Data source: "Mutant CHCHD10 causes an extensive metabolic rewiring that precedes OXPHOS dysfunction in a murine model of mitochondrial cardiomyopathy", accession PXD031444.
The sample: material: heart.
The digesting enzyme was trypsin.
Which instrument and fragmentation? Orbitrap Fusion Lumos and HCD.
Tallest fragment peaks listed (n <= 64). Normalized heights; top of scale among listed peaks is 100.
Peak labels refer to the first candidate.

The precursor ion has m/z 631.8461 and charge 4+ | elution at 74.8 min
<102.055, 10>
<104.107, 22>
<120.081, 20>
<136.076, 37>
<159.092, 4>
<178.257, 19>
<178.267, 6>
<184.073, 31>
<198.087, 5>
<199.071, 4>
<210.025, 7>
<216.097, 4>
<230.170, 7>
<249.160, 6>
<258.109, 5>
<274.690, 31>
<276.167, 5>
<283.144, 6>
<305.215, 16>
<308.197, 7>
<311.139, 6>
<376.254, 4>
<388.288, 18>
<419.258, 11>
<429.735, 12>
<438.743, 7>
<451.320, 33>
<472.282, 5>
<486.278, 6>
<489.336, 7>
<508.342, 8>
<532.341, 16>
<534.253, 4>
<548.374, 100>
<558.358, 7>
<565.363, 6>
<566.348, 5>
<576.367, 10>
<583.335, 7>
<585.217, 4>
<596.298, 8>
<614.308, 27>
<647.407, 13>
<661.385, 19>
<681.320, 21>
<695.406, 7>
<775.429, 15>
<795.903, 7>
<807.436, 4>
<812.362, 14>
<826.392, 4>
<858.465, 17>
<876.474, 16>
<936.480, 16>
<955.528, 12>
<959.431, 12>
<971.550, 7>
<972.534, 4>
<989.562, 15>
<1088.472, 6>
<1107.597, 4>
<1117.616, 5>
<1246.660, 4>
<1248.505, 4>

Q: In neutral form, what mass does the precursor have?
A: 2523.355 Da; that is (m/z − 1.00728) times 4.

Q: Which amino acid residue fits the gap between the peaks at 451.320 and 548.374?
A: The difference is 97.054, which corresponds to proline (P), residue mass 97.053.

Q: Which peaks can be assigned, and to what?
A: 548.37 is y2 | 451.32 is y1 | 274.69 is y2²⁺ | 661.39 is b3 | 858.47 is b5-H2O | 876.47 is b5 | 305.22 is cleaved tag | 532.34 is b2 | 989.56 is b6 | 775.43 is b4 | 419.26 is b1 | 102.06 is imm E | 971.55 is b6-H2O | 1117.62 is b7 | 972.53 is b6-NH3 | 1246.66 is b8

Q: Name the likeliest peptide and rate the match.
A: [TMTpro]-NLENTIQETNEC[Carbamidomethyl]LLPK[TMTpro] (confidence 99%)

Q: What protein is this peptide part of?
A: Biogenesis of lysosome-related organelles complex 1 subunit 5 (Bloc1s5, Q8R015), residues 76 to 91.

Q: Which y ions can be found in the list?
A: y1 and y2.

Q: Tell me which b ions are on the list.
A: b1, b2, b3, b4, b5, b6, b7 and b8.